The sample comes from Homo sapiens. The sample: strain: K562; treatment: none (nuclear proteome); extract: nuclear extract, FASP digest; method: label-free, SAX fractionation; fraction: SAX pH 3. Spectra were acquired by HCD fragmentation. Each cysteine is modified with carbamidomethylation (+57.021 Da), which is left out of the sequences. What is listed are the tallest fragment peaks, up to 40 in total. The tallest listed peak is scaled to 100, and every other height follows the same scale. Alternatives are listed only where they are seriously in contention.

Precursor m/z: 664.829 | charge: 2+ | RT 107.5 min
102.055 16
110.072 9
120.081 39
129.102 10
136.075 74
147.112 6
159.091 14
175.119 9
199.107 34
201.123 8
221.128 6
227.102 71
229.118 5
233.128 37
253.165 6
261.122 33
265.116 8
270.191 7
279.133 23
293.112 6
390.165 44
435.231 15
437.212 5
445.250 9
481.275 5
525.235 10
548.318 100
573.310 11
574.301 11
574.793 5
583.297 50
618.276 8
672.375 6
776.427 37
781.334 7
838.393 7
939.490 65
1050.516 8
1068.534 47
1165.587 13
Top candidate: YPEYLDIRPY
Probability correct: 99%
Modified residues: none
Calculated monoisotopic mass: 1327.6449 Da
Share of listed intensity explained: 81%
Cleavages seen: 7 of 9
Protein match: Ubiquitin carboxyl-terminal hydrolase 42 (USP42, Q9H9J4)
Taxon: Homo sapiens
Neutral mass: 1327.643 Da
Residues the ladder does not order: L5-D6, P9-Y10
Peak annotations: 279.133 is y2 +PY | 435.231 is y3 +R | 548.318 is y4 +I | 776.427 is y6 +LD | 939.490 is y7 +Y | 1068.534 is y8 +E | 1165.587 is y9 +P | 583.297 is y9 2+ | 261.122 is b2 +YP | 390.165 is b3 +E | 781.334 is b6 +YLD | 1050.516 is b8 +IR | 233.128 is a2 | 199.107 is int PE-CO | 201.123 is int LD-CO | 227.102 is int PE | 229.118 is int LD | 265.116 is int EY-CO | 270.191 is int IR | 293.112 is int EY | 618.276 is int PEYLD | 102.055 is imm. E | 136.075 is imm. Y